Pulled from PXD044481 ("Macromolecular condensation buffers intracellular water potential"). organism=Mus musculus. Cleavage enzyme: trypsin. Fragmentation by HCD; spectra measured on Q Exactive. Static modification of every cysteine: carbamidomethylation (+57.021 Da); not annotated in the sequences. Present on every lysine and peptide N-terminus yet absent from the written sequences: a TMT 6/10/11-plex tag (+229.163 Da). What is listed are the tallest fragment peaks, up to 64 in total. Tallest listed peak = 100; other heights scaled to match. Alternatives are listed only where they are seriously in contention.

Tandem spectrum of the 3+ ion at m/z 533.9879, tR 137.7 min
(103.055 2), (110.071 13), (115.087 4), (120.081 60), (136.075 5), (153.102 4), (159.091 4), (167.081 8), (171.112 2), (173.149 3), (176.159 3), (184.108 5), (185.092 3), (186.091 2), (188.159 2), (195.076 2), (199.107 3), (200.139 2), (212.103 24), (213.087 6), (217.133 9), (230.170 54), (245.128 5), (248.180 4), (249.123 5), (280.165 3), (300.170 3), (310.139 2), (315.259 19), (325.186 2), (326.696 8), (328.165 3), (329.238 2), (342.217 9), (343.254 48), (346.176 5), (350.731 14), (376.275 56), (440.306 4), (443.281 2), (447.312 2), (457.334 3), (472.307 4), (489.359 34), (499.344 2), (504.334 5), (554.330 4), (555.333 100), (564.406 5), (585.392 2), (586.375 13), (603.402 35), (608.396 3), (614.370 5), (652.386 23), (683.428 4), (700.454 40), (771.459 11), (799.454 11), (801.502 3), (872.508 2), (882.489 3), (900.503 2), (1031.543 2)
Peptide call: LPDPFTPNLK
Estimated probability: 0.99
Next best: nothing close
Chemical formula: C70[13C]8H124N14[15N]2O19
Calculated mass: 1598.9438 Da
Mass error: -1.2 ppm
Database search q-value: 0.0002
Protein match: CCR4-NOT transcription complex subunit 1 (Cnot1, Q6ZQ08)
Location: 2141-2150
Taxon: Mus musculus
Residues the ladder does not order: none
Peaks accounted for:
120.081  imm. F
171.112  internal TP-28
184.108  internal PN-28
185.092  internal PD-28
199.107  internal TP
212.103  internal PN
213.087  internal PD
217.133  internal PF-28
230.170  tag ion
245.128  internal PF
249.123  internal FT
310.139  internal PDP
315.259  a_1
325.186  internal PNL
328.165  internal PFT-18
342.217  y_4-17^2
343.254  b_1
346.176  internal PFT
350.731  y_4^2
376.275  y_1
440.306  b_2
489.359  y_2
555.333  b_3
585.392  y_3-18
586.375  y_3-17
603.402  y_3
652.386  b_4
683.428  y_4-17
700.454  y_4
771.459  a_5
799.454  b_5
801.502  y_5
872.508  a_6
882.489  b_6-18
900.503  b_6